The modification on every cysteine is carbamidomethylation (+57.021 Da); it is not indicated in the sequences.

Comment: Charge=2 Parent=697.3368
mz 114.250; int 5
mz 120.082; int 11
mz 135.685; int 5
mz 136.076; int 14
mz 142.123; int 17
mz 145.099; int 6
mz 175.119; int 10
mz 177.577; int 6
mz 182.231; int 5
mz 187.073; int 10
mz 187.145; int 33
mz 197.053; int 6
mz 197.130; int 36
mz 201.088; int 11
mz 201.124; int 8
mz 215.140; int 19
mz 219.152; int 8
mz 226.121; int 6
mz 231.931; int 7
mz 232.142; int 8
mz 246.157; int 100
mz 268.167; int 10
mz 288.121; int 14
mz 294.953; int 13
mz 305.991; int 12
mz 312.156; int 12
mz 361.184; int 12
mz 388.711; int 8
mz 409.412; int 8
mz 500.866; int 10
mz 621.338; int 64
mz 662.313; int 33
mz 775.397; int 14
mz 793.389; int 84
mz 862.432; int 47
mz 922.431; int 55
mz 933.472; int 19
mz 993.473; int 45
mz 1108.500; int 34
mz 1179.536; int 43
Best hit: ITADAEGDFIDAR
Match confidence: 99%
Also possible: none found
Formula: C59H92N16O23 | Precursor error: +5.0 ppm | Explained intensity: 68% | Bond coverage: 9 of 12 | Source protein: Solute carrier organic anion transporter family member 6A1 (SLCO6A1, Q86UG4) | Residues: 555-567
Marked peaks:
120.082 → immonium F
175.119 → y(1)
187.073 → int(AD)
187.145 → a(2)
197.130 → b(2)-H2O
201.088 → int(AE)
215.140 → b(2)
246.157 → y(2)
268.167 → b(3)-H2O
288.121 → int(TAD)
361.184 → y(3)
621.338 → y(5)
793.389 → y(7)
922.431 → y(8)
993.473 → y(9)
1108.500 → y(10)
1179.536 → y(11)

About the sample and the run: The biological source of the sample is Homo sapiens. Tandem mass spectra were obtained by HCD.